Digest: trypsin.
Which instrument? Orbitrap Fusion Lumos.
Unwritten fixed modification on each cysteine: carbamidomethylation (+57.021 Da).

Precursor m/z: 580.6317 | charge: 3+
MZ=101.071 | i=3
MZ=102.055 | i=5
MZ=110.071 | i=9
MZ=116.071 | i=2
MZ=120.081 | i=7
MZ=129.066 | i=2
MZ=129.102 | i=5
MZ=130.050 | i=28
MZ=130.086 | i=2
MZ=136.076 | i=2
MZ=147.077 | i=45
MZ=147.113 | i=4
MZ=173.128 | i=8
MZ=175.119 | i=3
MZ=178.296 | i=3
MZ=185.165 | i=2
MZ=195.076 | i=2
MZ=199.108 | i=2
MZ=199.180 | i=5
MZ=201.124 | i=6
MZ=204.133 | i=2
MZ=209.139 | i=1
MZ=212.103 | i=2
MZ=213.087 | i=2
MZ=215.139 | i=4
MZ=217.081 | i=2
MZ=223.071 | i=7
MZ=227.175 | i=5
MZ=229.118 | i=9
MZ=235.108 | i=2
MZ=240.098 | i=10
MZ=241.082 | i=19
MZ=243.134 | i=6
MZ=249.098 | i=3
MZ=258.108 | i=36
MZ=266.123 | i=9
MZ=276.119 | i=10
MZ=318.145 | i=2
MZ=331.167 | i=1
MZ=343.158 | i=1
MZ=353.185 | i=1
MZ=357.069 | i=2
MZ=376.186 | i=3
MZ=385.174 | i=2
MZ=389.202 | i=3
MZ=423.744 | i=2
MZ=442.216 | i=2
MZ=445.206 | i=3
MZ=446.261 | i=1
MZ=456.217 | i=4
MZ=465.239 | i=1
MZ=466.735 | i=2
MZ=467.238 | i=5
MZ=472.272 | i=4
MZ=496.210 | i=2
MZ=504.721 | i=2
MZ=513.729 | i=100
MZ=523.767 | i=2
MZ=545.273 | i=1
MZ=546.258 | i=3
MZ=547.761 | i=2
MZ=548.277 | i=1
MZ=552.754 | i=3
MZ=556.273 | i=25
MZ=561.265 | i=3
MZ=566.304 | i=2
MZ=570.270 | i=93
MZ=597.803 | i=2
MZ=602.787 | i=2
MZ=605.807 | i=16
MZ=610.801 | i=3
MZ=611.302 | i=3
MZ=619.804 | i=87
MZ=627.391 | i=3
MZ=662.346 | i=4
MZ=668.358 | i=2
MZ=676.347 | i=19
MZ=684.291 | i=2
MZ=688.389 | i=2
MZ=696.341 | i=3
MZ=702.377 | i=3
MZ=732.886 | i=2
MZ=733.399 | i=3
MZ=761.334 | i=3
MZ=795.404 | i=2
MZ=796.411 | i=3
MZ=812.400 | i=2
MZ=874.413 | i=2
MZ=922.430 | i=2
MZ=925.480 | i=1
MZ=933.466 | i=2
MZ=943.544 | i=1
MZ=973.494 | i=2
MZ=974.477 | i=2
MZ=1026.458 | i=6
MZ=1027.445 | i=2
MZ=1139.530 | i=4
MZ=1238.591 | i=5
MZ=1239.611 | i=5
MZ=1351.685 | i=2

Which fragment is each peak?
101.07 -> imm(Q) | 102.06 -> imm(E) | 110.07 -> imm(H) | 129.07 -> y1-H2O | 130.05 -> y1-NH3 | 147.08 -> y1 | 199.18 -> internal II-CO | 201.12 -> internal LD-CO | 215.14 -> internal IE-CO | 227.18 -> internal II | 229.12 -> internal LD | 243.13 -> internal IE | 249.10 -> b2-NH3 | 258.11 -> y2-H2O | 266.12 -> b2 | 276.12 -> y2 | 385.17 -> b3-H2O | 389.20 -> y3 | 456.22 -> b9(2+) | 504.72 -> b10-H2O(2+) | 513.73 -> b10(2+) | 561.27 -> b11-H2O(2+) | 570.27 -> b11(2+) | 610.80 -> b12-H2O(2+) | 611.30 -> b12-H2O(2+) 13C | 619.80 -> b12(2+) | 676.35 -> b13(2+) | 684.29 -> b6 | 732.89 -> b14(2+) | 1026.46 -> b10 | 1139.53 -> b11 | 1238.59 -> b12 | 1351.69 -> b13

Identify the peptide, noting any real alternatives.
HQHGSHGGLDIVIIEQ
Probability: 0.99

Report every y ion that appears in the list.
y1, y2 and y3.

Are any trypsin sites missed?
No missed cleavages.